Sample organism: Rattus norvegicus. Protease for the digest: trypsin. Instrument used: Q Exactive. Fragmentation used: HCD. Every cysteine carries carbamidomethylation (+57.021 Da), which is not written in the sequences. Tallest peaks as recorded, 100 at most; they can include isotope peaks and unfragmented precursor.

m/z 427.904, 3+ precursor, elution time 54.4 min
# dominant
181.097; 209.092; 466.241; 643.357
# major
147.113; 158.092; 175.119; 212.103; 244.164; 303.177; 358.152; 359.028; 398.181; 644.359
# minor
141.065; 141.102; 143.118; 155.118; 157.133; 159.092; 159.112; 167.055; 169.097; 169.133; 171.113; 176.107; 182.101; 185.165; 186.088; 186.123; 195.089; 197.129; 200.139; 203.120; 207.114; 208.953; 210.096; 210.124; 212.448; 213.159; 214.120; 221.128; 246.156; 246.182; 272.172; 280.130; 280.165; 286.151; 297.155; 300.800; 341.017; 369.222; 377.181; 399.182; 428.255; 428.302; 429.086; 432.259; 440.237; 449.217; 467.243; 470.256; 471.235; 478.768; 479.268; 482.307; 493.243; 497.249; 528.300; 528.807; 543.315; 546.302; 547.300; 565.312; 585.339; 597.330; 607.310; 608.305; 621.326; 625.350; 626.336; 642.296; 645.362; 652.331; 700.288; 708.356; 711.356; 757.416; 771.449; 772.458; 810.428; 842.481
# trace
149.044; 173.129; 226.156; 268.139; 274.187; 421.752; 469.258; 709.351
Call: EPVNAKPNWVK
Reliability: 99%
Modifications: none
Calculated monoisotopic mass: 1280.6877 Da
Share of listed intensity explained: 33%
Backbone bonds with an ion: 9 of 10
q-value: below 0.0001
From protein: NADH dehydrogenase [ubiquinone] 1 subunit C1, mitochondrial (Ndufc1, A6JV65)
Organism: Rattus norvegicus
Residues whose order the peaks leave open: E1-P2
What each peak is: y1 147.113, Imm-W 159.092, b2-H2O 209.092, b2-H2O M+1 210.096, y2 246.182, internal PNW 398.181, internal PNW M+1 399.182, y7++ 421.752, y3 432.259, y8-NH3++ 470.256, y8++ 478.768, y8++ M+1 479.268, b5-H2O 493.243, internal PNWV 497.249, y9++ 528.300, y4 546.302, y5 643.357, y5 M+1 644.359, y5 M+2 645.362, y6 771.449, y6 M+1 772.458, y7 842.481
Likely interfering peptide: GHYLCSVYGAR/3 at m/z 428.20, with y1 175.119, b2 195.089, y2 246.156, y3 303.177, b3 358.152, y4 466.241, b4 471.235, y5 565.312